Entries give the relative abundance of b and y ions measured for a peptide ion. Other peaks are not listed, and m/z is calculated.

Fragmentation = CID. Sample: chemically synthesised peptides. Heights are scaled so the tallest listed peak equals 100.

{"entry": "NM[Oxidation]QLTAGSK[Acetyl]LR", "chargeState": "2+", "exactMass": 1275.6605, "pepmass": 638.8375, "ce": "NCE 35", "Mz": [262.086,288.203,387.727,390.144,444.269,458.309,495.240,503.228,508.298,545.341,551.782,581.816,602.362,604.276,673.399,675.313,732.334,774.447,819.367,887.531,989.472,1015.589,1102.556], "RelativeIntensity": [23,12,2,23,1,20,4,51,4,25,3,16,87,33,55,22,11,100,8,30,5,39,10], "annotation": ["b2","y2","y7++","b3","y8++","y3","b9++","b4","y9++","y4","b10++","y10++","y5","b5","y6","b6","b7","y7","b8","y8","b9","y9","b10"]}

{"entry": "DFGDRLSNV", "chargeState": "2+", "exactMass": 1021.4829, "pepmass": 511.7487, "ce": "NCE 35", "Mz": [232.129,263.103,319.161,320.124,352.190,380.701,396.188,432.245,435.151,453.209,454.235,588.346,591.252,703.373,704.336,760.395,791.368,905.411,907.463], "RelativeIntensity": [14,23,11,5,1,5,4,11,19,66,13,7,9,7,27,100,36,20,6], "annotation": ["y2","b2","y3","b3","y6++","y7++","b7++","y4","b4","b8++","y8++","y5","b5","y6","b6","y7","b7","b8","y8"]}

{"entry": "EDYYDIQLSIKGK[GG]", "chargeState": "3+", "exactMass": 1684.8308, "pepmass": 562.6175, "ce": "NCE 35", "Mz": [223.640,245.077,261.156,280.182,323.698,380.240,408.140,444.269,446.272,500.811,639.856,646.388,684.838,686.230,713.348,721.388,759.472,778.901,799.314,887.531,927.373,1040.457], "RelativeIntensity": [2,2,3,6,21,23,2,45,27,68,100,35,6,5,2,51,27,4,5,7,5,1], "annotation": ["y3++","b2","y1","y4++","y5++","y6++","b3","y7++","y3","y8++","y10++","y5","b11++","b5","b12++","y11++","y6","y12++","b6","y7","b7","b8"]}

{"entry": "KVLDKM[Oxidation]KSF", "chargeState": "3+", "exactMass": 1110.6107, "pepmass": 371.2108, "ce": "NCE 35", "Mz": [166.086,328.675,442.731,456.282,492.265,528.249], "RelativeIntensity": [14,43,36,14,100,7], "annotation": ["y1","y5++","y7++","b4","y8++","y4"]}

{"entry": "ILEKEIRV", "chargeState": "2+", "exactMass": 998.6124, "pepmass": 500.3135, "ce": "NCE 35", "Mz": [227.175,242.660,274.187,322.708,356.218,387.271,441.774,443.771,484.313,516.314,613.356,644.409,726.440,773.452,882.541,886.536], "RelativeIntensity": [33,4,9,10,12,99,47,96,7,49,31,58,4,100,1,7], "annotation": ["b2","b4++","y2","y5++","b3","y3","b7++","y7++","b4","y4","b5","y5","b6","y6","b7","y7"]}

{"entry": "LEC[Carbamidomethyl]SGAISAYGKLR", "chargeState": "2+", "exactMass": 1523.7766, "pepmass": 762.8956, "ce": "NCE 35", "Mz": [243.134,288.203,403.165,416.298,473.319,489.790,490.197,518.301,547.218,561.817,618.255,619.298,636.383,641.832,706.354,707.420,731.339,794.452,818.371,889.408,907.536,978.573,1035.595,1052.472,1122.627,1237.588,1282.657,1350.672], "RelativeIntensity": [3,4,7,5,17,4,2,3,1,3,10,4,23,91,15,25,11,100,2,3,49,16,29,2,25,2,12,4], "annotation": ["b2","y2","b3","y3","y4","y9++","b4","y10++","b5","y11++","b6","b12++","y5","y12++","y13++","y6","b7","y7","b8","b9","y8","y9","y10","b10","y11","b12","y12","b13"]}

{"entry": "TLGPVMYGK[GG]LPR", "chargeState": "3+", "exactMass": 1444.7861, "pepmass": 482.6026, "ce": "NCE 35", "Mz": [215.139,272.172,342.711,385.256,424.243,468.282,587.818,599.322,616.334,672.876,684.415,847.478], "RelativeIntensity": [7,3,1,3,2,1,4,2,100,2,2,2], "annotation": ["b2","y2","y5++","y3","y6++","b5","b10++","b6","y10++","y11++","y5","y6"]}

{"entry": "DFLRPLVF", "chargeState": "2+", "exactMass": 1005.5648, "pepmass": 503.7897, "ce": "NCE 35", "Mz": [166.086,263.103,265.155,371.716,421.250,475.292,532.288,631.393,742.425,744.477,841.493], "RelativeIntensity": [19,2,13,4,100,20,20,2,29,4,55], "annotation": ["y1","b2","y2","b6++","b7++","y4","b4","y5","b6","y6","b7"]}

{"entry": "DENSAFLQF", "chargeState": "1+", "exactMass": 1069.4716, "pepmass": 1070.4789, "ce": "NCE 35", "Mz": [359.120,407.229,446.152,517.189,554.297,625.334,664.257,712.366,777.341,826.409,905.400], "RelativeIntensity": [3,3,2,9,16,4,38,5,78,7,100], "annotation": ["b3","y3","b4","b5","y4","y5","b6","y6","b7","y7","b8"]}

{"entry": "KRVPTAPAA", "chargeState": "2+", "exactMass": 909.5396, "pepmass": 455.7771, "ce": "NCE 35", "Mz": [161.092,258.145,285.203,327.208,329.182,375.735,384.272,391.730,411.253,481.325,527.282,582.372,626.351,653.409,782.452], "RelativeIntensity": [2,68,4,3,6,30,6,1,79,2,6,2,7,100,3], "annotation": ["y2","y3","b2","b6++","y4","b7++","b3","y8++","b8++","b4","y6","b5","y7","b6","y8"]}

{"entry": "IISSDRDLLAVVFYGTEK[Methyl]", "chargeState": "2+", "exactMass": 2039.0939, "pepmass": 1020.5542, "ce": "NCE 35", "Mz": [314.207,391.219,448.240,507.285,516.266,542.803,570.819,592.338,611.304,627.361,641.872,672.367,684.874,715.406,758.372,762.925,787.394,796.938,820.438,857.440,863.954,875.972,900.479,907.470,940.494,956.509,964.012,1013.563,1027.546,1084.600,1140.630,1183.668,1253.714,1282.737,1368.741,1429.805,1524.842,1592.868,1649.890,1750.937,1813.933,1879.980], "RelativeIntensity": [1,4,18,3,2,3,5,4,22,2,2,8,3,5,52,100,35,5,6,43,9,5,11,20,5,36,6,10,14,29,15,42,30,56,17,42,2,21,10,8,2,17], "annotation": ["b3","y3","y4","b9++","b5","b10++","y10++","b11++","y5","y11++","b12++","b6","y12++","b13++","y6","y13++","b7","b14++","y14++","y7","y15++","b16++","b8","y16++","b17++","y8","y17++","b9","y9","b10","y10","b11","y11","b12","y12","b13","y13","b14","b15","b16","y16","b17"]}

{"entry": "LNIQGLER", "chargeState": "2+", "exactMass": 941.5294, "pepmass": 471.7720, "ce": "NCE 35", "Mz": [175.119,228.134,304.162,341.218,358.208,415.230,417.246,474.267,526.298,602.326,639.382,715.410,768.425,829.453], "RelativeIntensity": [13,85,19,39,25,7,6,2,2,71,6,100,4,11], "annotation": ["y1","b2","y2","b3","y6++","y7++","y3","y4","b5","y5","b6","y6","b7","y7"]}

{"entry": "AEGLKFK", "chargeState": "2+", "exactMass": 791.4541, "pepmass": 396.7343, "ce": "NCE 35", "Mz": [147.113,201.087,258.108,268.184,294.181,296.694,361.216,371.193,422.276,499.287,535.360,592.382,646.356,721.424], "RelativeIntensity": [6,31,6,2,8,20,10,4,8,2,4,100,6,3], "annotation": ["y1","b2","b3","y4++","y2","y5++","y6++","b4","y3","b5","y4","y5","b6","y6"]}

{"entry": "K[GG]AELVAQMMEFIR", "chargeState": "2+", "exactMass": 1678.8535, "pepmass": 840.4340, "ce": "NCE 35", "Mz": [288.203,314.182,363.711,413.701,427.740,435.271,443.225,477.730,493.260,513.249,556.309,558.781,564.314,619.325,623.302,655.377,683.846,695.354,696.836,719.365,726.414,753.378,826.395,854.473,954.454,985.514,1025.491,1116.554,1124.559,1237.643,1245.597,1366.686,1392.665,1437.723,1505.749], "RelativeIntensity": [5,13,1,12,2,10,14,1,2,4,27,5,17,2,5,48,7,58,21,15,34,4,29,9,33,9,100,22,60,31,9,40,7,7,9], "annotation": ["y2","b2","b6++","y6++","b7++","y3","b3","y7++","b8++","y8++","b4","b9++","y4","y10++","b10++","b5","y11++","y5","b11++","y12++","b6","b12++","y6","b7","y7","b8","y8","b9","y9","y10","b10","y11","b11","y12","b12"]}